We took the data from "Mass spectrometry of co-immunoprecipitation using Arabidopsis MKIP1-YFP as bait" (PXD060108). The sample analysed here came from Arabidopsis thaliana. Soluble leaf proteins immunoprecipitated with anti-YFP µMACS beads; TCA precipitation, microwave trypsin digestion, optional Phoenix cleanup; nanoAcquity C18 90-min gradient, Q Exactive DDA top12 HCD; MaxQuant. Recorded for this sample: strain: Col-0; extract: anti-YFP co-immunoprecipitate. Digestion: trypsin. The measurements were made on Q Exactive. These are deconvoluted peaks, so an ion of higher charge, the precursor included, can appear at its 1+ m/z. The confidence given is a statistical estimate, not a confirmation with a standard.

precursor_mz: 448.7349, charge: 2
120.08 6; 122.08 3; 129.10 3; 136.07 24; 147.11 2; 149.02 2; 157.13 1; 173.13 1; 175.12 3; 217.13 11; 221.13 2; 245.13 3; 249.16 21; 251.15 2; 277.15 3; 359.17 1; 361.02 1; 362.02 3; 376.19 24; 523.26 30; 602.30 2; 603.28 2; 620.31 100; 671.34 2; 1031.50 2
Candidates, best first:
  YLPFGSGR: 98%
Chemical formula: C42H61N11O11; Mass error: +0.1 ppm; Matched intensity: 91%
Ion assignments:
immonium F	120.08
immonium Y	136.07
y1	175.12
int. PF-CO	217.13
int. PF	245.13
a2	249.16
b2	277.15
y4-NH3	359.17
y4	376.19
y5	523.26
y6-H2O	602.30
y6-NH3	603.28
y6	620.31